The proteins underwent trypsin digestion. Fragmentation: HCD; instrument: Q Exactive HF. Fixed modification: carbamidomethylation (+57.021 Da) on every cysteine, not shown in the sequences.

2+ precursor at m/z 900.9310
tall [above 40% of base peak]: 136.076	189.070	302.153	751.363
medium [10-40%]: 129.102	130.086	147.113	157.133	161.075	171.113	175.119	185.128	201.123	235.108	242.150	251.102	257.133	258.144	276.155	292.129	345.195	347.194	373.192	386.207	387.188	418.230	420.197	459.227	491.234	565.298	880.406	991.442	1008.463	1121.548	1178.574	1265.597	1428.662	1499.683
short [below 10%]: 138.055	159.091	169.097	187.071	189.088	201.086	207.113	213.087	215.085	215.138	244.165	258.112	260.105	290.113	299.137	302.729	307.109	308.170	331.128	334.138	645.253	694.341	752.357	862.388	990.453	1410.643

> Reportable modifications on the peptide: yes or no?
Modifications to report: none.

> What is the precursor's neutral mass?
Neutral mass: 1799.847 Da; formula: (m/z − 1.00728) × 2.

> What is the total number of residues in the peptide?
It contains 17 residues.

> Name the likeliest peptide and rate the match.
GMLAYSGLQEGEFAAEK 99%

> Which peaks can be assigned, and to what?
129.102 [y1-H2O]; 130.086 [y1-NH3]; 136.076 [imm. Y]; 147.113 [y1]; 157.133 [int(LA-CO)]; 161.075 [a2]; 171.113 [int(GL)]; 185.128 [int(LA)]; 187.071 [int(EG)]; 189.070 [b2]; 201.086 [int(AE)]; 207.113 [int(AY-CO)]; 235.108 [int(AY)]; 242.150 [int(LQ)]; 251.102 [int(YS)]; 258.144 [y2-H2O]; 276.155 [y2]; 302.153 [b3]; 334.138 [int(GEF)]; 345.195 [a4]; 347.194 [y3]; 373.192 [b4]; 386.207 [int(SGLQ)]; 418.230 [y4]; 565.298 [y5]; 694.341 [y6]; 751.363 [y7]; 862.388 [y8-H2O]; 880.406 [y8]; 990.453 [y9-H2O]; 991.442 [y9-NH3]; 1008.463 [y9]; 1121.548 [y10]; 1178.574 [y11]; 1265.597 [y12]; 1410.643 [y13-H2O]; 1428.662 [y13]

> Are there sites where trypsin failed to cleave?
None were missed.